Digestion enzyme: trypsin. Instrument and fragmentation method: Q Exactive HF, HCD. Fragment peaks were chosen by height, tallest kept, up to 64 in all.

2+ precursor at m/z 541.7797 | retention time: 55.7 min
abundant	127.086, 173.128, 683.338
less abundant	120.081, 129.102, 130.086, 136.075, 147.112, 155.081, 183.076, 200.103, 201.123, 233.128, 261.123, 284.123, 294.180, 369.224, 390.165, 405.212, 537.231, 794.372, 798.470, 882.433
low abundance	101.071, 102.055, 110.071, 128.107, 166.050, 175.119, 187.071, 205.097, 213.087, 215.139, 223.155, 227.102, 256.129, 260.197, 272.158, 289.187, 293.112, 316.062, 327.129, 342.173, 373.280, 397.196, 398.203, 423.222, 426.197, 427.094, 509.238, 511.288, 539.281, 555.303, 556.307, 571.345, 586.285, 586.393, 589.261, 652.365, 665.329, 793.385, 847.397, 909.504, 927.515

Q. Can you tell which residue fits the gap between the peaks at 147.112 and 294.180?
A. Gap 147.068: phenylalanine (F), residue mass 147.068.

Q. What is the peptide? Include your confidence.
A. SIAQPYEFK
Reliability: confident, 99%
Other candidates: none found

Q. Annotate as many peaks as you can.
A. 147.112: y1, 294.180: y2, 423.222: y3, 586.285: y4, 683.338: y5, 342.173: y5^2, 882.433: y7, 201.123: b2, 272.158: b3, 129.102: y1-18, 130.086: y1-17, 405.212: y3-18, 665.329: y5-18, 793.385: y6-18, 794.372: y6-17, 397.196: y6-18^2, 173.128: a2, 200.103: internal AQ, 233.128: internal PY-28, 261.123: internal PY, 293.112: internal YE, 390.165: internal PYE, 537.231: internal PYEF, 101.071: Q immonium, 102.055: E immonium, 120.081: F immonium, 136.075: Y immonium
Probable second peptide in the scan: GPEPDNVLLK [z=2] - 155.081: b2, 260.197: y2, 284.123: b3, 373.280: y3, 586.393: y5, 798.470: y7, 927.515: y8